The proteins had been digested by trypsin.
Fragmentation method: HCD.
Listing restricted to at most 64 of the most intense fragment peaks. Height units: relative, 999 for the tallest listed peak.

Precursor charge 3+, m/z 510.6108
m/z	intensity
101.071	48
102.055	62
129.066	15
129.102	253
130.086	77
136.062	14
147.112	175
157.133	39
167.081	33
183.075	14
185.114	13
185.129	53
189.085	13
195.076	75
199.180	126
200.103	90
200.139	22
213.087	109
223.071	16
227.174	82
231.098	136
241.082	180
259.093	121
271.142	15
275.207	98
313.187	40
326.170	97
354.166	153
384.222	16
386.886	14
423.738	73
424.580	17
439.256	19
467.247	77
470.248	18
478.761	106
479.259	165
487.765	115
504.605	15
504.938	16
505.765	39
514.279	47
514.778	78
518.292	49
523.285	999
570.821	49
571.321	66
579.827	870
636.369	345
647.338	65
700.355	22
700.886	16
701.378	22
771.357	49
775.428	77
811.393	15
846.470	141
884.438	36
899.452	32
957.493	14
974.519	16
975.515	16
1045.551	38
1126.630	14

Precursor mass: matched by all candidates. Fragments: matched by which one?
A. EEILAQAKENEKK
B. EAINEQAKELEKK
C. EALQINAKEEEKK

A

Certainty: almost certain, 99%
Peak assignments:
- 523.29: y9^2+
- 579.83: y10^2+
- 636.37: y11^2+
- 129.10: y1-H2O
- 241.08: b2-H2O
- 147.11: y1
- 479.26: y8-NH3^2+
- 354.17: b3-H2O
- 846.47: y7
- 231.10: a2
- 199.18: int(IL-CO)
- 259.09: b2
- 487.77: y8^2+
- 478.76: y8-H2O^2+
- 275.21: y2
- 200.10: int(AQ)
- 227.17: int(IL)
- 514.78: y9-NH3^2+
- 130.09: y1-NH3
- 467.25: b4-H2O
- 775.43: y6
- 423.74: y7^2+
- 571.32: y10-NH3^2+
- 647.34: y5
- 102.06: a1
- 185.13: int(LA)
- 518.29: y4
- 570.82: y10-H2O^2+
- 101.07: Q immonium
- 514.28: y9-H2O^2+
- 313.19: int(LAQ)
- 157.13: int(LA-CO)
- 1045.55: y9
- 200.14: int(AK)
- 424.58: y11^3+
- 384.22: int(LAQA)
- 975.52: y8 iso1
- 974.52: y8
- 504.94: precursor-NH3^3+
- 700.89: y12^2+
- 271.14: int(AQA)
- 504.61: precursor-H2O^3+
- 957.49: y8-NH3
- 386.89: y10^3+